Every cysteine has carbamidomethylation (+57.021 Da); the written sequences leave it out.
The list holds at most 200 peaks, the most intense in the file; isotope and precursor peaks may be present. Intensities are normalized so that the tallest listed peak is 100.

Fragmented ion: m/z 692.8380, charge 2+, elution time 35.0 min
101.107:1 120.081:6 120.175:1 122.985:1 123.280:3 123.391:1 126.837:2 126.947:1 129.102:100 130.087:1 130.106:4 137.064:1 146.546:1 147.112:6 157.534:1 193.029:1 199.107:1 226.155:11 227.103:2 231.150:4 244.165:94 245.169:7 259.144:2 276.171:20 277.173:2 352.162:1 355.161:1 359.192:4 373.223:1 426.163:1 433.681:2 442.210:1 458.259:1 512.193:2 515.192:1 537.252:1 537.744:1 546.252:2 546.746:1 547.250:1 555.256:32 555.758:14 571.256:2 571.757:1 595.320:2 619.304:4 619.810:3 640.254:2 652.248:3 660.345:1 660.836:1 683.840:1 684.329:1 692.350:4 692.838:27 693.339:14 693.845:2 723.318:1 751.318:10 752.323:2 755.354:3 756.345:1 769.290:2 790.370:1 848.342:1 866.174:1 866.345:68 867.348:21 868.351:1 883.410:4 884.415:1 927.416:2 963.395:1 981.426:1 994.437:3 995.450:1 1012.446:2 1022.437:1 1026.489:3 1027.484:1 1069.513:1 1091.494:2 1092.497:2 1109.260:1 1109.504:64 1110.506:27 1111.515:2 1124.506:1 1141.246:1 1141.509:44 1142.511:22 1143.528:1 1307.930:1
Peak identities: 147.11 (y1 +K), 244.17 (y2 +P), 359.19 (y3 +D), 458.26 (y4 +V), 595.32 (y5 +H), 755.35 (y6 +C), 883.41 (y7 +Q), 442.21 (y7^2), 1012.45 (y8 +E), 1109.50 (y9 +P), 555.26 (y9^2), 619.30 (y10^2 +K), 276.17 (b2 +FK), 373.22 (b3 +P), 927.42 (b7), 1026.49 (b8 +V), 1141.51 (b9 +D), 571.26 (b9^2), 129.10 (y1-H2O), 130.09 (y1-NH3), 226.16 (y2-H2O), 994.44 (y8-H2O), 1091.49 (y9-H2O), 546.25 (y9-H2O^2), 546.75 (y9-NH3^2), 259.14 (b2-NH3), 684.33 (parent-NH3^2), 692.84 (parent^2), 199.11 (int. PE-CO), 227.10 (int. PE), 352.16 (int. HVD), 355.16 (int. PEQ), 512.19 (int. CHVD), 515.19 (int. PEQC), 652.25 (int. PEQCH), 751.32 (int. PEQCHV), 101.11 (imm(K)), 120.08 (imm(F)), 130.11 (y1-H2O 13C), 245.17 (y2 13C), 277.17 (b2 13C), 547.25 (y9-NH3^2 13C), 555.76 (y9^2 13C), 571.76 (b9^2 13C), 619.81 (y10^2 13C), 693.34 (parent^2 13C), 693.85 (parent^2 13C2), 752.32 (int. PEQCHV 13C), 884.42 (y7 13C), 1027.48 (b8 13C), 1092.50 (y9-H2O 13C), 1110.51 (y9 13C), 1111.52 (y9 13C2), 1142.51 (b9 13C)
First choice: FKPEQCHVDPK (confidence 0.99)
Mods: only the fixed ones; Molecular formula: C61H93N17O18S; Calculated mass: 1383.6605 Da; Mass error: +0.7 ppm; Matched intensity: 81%; Backbone bonds with an ion: 10 of 10; Neutral mass: 1383.661 Da; Order not shown by the fragments: none

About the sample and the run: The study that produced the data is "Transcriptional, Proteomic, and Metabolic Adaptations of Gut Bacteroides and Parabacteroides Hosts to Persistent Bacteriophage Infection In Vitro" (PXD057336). Enzyme used for proteolysis: trypsin. MS instrument: Orbitrap Exploris 480 | fragmentation: HCD.